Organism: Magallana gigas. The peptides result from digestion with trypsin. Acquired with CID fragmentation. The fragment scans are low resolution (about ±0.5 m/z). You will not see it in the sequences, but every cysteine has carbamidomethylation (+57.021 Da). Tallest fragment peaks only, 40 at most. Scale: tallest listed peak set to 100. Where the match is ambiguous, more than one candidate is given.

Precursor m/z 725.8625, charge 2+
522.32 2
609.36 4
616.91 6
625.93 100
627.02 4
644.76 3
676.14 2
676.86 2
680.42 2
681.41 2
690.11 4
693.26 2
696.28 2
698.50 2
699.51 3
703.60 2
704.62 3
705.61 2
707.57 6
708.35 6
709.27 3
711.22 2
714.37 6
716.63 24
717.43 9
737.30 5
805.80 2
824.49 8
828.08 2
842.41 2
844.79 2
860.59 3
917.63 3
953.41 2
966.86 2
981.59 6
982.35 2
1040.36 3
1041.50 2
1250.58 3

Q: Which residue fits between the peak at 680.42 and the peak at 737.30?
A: Observed difference: 56.88. Matching residue: glycine (G). Residue mass: 57.02.

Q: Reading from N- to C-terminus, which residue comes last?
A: R, arginine.

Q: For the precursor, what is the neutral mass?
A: The calculation (m/z − 1.00728) × 2 returns 1449.710 Da.

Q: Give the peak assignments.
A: 522.32 = y4, 680.42 = y6, 737.30 = y7, 953.41 = y9, 1040.36 = y10, 1250.58 = y12, 625.93 = y12^2, 714.37 = b7, 842.41 = b9, 696.28 = b7-H2O, 716.63 = parent-H2O^2, 1041.50 = y10 M+1

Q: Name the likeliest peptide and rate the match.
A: VTPLSESGASFAER [secure]

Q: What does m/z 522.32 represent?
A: The signal at m/z 522.32 corresponds to y4, namely the last 4 residues (FAER), charge 1+.

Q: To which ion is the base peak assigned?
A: The peak at m/z 625.93 is the ion y12^2, which here means the last 12 residues (PLSESGASFAER), charge 2+.

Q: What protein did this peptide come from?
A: Glycosyl hydrolase family 13 catalytic domain-containing protein (A0A8W8I5U2), residues 394 to 407.

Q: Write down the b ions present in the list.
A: b7 and b9.